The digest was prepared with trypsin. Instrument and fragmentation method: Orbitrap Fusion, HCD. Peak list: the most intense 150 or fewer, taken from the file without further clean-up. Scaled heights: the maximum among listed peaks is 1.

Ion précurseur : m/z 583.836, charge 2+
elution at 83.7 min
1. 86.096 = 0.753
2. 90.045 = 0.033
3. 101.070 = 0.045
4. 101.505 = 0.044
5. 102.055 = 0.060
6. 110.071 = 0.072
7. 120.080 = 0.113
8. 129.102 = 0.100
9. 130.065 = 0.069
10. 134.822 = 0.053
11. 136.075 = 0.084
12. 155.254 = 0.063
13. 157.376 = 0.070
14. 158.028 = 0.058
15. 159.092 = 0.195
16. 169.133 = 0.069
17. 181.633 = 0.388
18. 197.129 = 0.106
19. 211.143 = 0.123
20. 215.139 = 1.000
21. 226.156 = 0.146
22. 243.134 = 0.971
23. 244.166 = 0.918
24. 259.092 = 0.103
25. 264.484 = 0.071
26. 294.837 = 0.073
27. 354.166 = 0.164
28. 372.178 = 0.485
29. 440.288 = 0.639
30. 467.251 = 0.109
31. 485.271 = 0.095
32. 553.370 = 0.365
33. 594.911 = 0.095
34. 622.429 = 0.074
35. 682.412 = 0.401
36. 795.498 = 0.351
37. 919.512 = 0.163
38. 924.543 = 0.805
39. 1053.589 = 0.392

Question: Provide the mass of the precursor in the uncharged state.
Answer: (m/z − 1.00728) × 2 = 1165.657 Da.

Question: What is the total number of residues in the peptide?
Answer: Residues: 10.

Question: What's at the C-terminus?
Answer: K (lysine).

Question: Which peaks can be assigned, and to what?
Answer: 244.17 = y2 +PK | 440.29 = y4 +PV | 553.37 = y5 +L | 682.41 = y6 +E | 795.50 = y7 +I | 924.54 = y8 +E | 1053.59 = y9 +E | 243.13 = b2 +IE | 372.18 = b3 +E | 129.10 = y1-H2O | 226.16 = y2-H2O | 354.17 = b3-H2O | 467.25 = b4-H2O | 215.14 = a2 | 169.13 = internal PV-CO | 197.13 = internal PV | 211.14 = internal LP | 259.09 = internal EE | 86.10 = immonium L/I | 102.06 = immonium E

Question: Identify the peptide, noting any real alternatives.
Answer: IEEIELPVPK
Certainty: firm, 99%
Could also be: none in contention